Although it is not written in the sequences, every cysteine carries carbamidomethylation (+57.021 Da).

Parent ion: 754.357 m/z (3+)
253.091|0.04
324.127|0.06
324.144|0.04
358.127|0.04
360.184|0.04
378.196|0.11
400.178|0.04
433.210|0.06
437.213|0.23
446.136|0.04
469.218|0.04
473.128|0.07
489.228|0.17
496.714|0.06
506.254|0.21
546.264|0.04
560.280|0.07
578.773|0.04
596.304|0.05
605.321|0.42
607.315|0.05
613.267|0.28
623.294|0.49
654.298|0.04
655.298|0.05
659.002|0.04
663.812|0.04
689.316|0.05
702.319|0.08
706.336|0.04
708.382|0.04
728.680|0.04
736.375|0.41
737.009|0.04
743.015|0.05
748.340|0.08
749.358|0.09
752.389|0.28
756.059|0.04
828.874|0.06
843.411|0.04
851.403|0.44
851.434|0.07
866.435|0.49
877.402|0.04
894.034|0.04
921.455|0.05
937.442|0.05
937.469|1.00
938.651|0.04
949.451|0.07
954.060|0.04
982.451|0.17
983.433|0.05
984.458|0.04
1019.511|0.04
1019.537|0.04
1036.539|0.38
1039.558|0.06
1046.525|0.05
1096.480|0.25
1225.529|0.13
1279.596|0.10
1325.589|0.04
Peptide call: HDAIWIDMNEVANFVQGSSK - uncertain; alternatively HDALWIDMNEVANFVQGSSK - uncertain
Ions assigned for the leading candidate: 253.091 -> b2, 324.127 -> b3, 360.184 -> y4-H2O, 378.196 -> y4, 437.213 -> b4, 489.228 -> y5-NH3, 506.254 -> y5, 605.321 -> y6, 613.267 -> b10 2+, 623.294 -> b5, 689.316 -> b12-H2O 2+, 708.382 -> a6, 736.375 -> b6, 752.389 -> y7, 828.874 -> b14 2+, 851.403 -> b7, 866.435 -> y8, 937.469 -> y9, 982.451 -> b8, 1019.511 -> y10-NH3, 1036.539 -> y10, 1096.480 -> b9, 1225.529 -> b10

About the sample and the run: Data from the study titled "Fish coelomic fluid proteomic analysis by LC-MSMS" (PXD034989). Protease: trypsin. Spectra from timsTOF Pro.